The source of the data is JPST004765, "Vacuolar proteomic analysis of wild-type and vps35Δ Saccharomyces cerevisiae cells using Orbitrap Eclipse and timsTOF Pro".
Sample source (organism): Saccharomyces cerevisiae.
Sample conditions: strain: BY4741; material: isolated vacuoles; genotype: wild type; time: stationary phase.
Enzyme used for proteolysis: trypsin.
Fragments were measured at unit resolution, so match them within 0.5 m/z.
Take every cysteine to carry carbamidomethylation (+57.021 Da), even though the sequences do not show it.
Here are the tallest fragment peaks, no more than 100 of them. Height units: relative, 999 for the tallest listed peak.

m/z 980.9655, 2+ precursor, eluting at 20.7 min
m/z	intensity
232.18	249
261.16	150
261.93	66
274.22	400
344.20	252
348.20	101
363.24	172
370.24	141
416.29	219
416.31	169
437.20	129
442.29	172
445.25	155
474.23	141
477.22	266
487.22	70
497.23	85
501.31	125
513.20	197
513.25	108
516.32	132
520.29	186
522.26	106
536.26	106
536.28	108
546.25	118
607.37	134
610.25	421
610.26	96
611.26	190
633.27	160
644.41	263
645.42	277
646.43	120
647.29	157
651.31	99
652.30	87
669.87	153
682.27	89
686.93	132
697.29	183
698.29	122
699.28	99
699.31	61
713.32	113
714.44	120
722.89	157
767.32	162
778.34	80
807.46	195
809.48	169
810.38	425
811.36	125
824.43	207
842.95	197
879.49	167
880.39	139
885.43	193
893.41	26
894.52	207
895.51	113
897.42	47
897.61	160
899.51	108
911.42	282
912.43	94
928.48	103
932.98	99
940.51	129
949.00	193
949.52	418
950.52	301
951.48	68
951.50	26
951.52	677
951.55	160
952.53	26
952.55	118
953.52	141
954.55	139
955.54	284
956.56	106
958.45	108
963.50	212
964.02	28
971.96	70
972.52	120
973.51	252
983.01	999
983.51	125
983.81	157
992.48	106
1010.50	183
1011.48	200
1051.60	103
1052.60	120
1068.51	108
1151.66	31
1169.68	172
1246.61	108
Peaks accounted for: 232.18 is y2, 261.16 is b2, 348.20 is b3, 416.29 is y4, 477.22 is b4-H2O, 610.25 is b5, 644.41 is y6, 697.29 is b6, 807.46 is y7, 810.38 is b7, 811.36 is b7 M+1, 893.41 is b8-H2O, 894.52 is y8, 895.51 is y8 M+1, 911.42 is b8, 912.43 is b8 M+1, 951.52 is y9, 971.96 is prec-H2O^2+, 992.48 is b9-H2O, 1010.50 is b9, 1151.66 is y11
Interpretation: PYSM[Oxidation]DSLTVGSYLDLAGR
Est. probability: 99%
Could also be: -
Chemical formula: C85H133N21O30S
Calculated mass: 1959.9248 Da
Precursor mass error: -4.3 ppm
Intensity explained: 26%
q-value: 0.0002
Measured neutral mass: 1959.916 Da
Order not shown by the fragments: P1-Y2, M4-D5, L13-D14, L15-A16, G17-R18